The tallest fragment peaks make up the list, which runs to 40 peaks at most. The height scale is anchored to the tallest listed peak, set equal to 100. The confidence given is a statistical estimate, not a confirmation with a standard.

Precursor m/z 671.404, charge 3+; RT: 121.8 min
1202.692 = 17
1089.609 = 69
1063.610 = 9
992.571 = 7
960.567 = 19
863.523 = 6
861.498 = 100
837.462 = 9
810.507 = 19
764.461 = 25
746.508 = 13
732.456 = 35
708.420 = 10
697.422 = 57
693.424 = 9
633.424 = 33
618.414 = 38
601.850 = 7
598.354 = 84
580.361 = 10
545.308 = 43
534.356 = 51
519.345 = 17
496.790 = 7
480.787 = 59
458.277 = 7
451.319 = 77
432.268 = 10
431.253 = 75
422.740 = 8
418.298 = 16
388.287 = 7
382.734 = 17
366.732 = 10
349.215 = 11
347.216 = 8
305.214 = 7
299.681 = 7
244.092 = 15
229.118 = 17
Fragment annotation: b5 = 861.50 | y2 = 598.35 | y1 = 451.32 | b7 = 1089.61 | y3 = 697.42 | y2-64 = 534.36 | b3 = 618.41 | b4 = 732.46 | y3-64 = 633.42 | y4 = 810.51 | b6 = 960.57 | b2 = 519.35 | b8 = 1202.69 | internal EV = 229.12 | b1 = 418.30 | internal NE = 244.09 | y4-64 = 746.51 | y3^2+ = 349.22 | y2^2+ = 299.68 | whole tag = 305.21
Proposed peptide: (+304.21)-ITVNEVELLVM(+15.99)K(+304.21) - very strong
PTMs: a TMTpro tag on the N-terminus, oxidation on M11 and a TMTpro tag on K12
Backbone bonds with an ion: 11 of 11

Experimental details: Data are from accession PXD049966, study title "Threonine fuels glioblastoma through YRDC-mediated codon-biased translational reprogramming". The sample was taken from Homo sapiens. The sample: strain: GSC456; material: glioblastoma stem cells; health: glioblastoma; fraction: 04. The peptides result from digestion with trypsin. Fragmentation: HCD; instrument: Orbitrap Fusion Lumos.